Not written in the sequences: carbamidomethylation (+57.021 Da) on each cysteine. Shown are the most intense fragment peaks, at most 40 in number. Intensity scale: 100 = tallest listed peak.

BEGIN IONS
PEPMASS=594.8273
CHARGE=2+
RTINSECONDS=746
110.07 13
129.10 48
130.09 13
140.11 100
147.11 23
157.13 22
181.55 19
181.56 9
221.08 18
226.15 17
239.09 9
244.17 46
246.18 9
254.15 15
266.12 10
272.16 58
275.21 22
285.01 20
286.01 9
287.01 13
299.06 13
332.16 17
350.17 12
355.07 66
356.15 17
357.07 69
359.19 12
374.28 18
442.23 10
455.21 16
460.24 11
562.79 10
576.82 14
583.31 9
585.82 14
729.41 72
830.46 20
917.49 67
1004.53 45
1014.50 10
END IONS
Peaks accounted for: 129.10 = y(1)-H2O+; 130.09 = y(1)-NH3+; 147.11 = y(1)+; 157.13 = a(1)+; 244.17 = a(2)+; 254.15 = b(2)-H2O+; 272.16 = b(2)+; 275.21 = y(2)+; 356.15 = internal-PEE; 359.19 = b(3)+; 374.28 = y(3)+; 442.23 = b(4)-H2O+; 455.21 = internal-PEEV; 460.24 = b(4)+; 583.31 = internal-PEEVK; 585.82 = precursor-H2O++; 729.41 = y(6)+; 830.46 = y(7)+; 917.49 = y(8)+; 1004.53 = y(9)+
Ranking: {"K(prop)SSTPEEVKK": 0.85, "other": 0.15}
Elemental formula: C51H89N13O19 | Monoisotopic mass: 1187.6398 Da | Precursor mass error: +0.2 ppm | Share of listed intensity explained: 55% | Backbone bonds with an ion: 7 of 9 | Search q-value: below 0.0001 | Taxon: Homo sapiens | Observed mass: 1187.640 Da

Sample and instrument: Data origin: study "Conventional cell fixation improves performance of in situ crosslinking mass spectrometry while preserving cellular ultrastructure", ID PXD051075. Species in the dataset: Escherichia coli and Homo sapiens. The proteins underwent trypsin digestion. Precursors were fragmented using HCD; instrument: Orbitrap Eclipse.